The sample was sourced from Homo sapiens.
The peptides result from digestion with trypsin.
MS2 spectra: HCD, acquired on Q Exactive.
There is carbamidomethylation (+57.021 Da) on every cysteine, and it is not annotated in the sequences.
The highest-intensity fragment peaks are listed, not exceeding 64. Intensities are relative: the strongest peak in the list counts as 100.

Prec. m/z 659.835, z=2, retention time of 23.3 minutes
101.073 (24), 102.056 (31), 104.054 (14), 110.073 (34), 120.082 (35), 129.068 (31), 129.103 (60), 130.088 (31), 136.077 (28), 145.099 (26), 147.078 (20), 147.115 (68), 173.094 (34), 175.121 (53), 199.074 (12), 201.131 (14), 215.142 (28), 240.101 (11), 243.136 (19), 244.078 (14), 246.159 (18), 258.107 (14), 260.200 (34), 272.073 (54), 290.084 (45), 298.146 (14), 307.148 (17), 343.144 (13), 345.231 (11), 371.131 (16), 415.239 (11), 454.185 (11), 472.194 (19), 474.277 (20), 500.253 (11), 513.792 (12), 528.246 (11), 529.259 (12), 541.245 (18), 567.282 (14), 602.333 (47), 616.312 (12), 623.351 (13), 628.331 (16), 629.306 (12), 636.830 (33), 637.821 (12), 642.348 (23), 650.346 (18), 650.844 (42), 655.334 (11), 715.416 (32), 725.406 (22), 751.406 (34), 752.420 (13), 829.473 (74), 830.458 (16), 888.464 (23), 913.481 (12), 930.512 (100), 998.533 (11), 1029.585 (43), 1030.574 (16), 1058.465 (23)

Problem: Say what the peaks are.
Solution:
mz,ion
175.121,y1 +R
246.159,y2 +A
345.231,y3 +V
474.277,y4 +E
602.333,y5 +Q
715.416,y6 +L
415.239,y7²⁺ +N
930.512,y8 +T
1029.585,y9 +V
290.084,b2 +EC
913.481,y8-NH3
272.073,b2-H2O
472.194,b4-H2O
102.056,a1
101.073,Imm-Q

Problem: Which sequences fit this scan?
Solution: ECVTNLQEVAR
How sure: 99%

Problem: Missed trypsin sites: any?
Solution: No site was missed.